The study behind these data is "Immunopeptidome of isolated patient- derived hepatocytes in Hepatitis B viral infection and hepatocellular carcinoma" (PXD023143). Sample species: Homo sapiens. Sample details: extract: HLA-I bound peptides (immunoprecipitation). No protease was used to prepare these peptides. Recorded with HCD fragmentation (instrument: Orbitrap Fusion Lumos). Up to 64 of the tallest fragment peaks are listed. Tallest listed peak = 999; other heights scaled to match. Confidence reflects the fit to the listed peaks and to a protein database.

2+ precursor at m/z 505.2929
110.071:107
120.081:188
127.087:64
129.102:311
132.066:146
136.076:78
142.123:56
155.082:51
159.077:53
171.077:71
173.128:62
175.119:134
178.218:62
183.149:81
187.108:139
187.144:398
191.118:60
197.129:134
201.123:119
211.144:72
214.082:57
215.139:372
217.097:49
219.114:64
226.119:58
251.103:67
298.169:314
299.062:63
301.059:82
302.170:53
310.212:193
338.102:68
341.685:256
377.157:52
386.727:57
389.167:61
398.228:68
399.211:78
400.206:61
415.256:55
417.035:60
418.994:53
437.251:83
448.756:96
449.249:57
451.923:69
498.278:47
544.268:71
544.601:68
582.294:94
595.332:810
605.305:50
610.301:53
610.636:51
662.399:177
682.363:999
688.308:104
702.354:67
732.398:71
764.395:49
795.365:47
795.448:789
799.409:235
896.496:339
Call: ITISPVSHR [secure, 99%]
Mods: none
Chemical formula: C44H76N14O13
Monoisotopic mass: 1008.5716 Da
Mass error: -0.4 ppm
Matched intensity: 61%
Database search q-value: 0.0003
Taxon: Homo sapiens
Precursor neutral mass: 1008.571 Da
Order taken from the database: S7-H8
Fragment annotation: H immonium at 110.071, int(IS-CO) at 173.128, y1 at 175.119, int(VS) at 187.108, a2 at 187.144, b2-H2O at 197.129, int(IS) at 201.123, b2 at 215.139, y5^2+ at 298.169, int(TIS) at 302.170, b3-H2O at 310.212, y6^2+ at 341.685, y7^2+ at 398.228, y3 at 399.211, b4 at 415.256, y8^2+ at 448.756, y4 at 498.278, y5 at 595.332, y6 at 682.363, y7 at 795.448, y8 at 896.496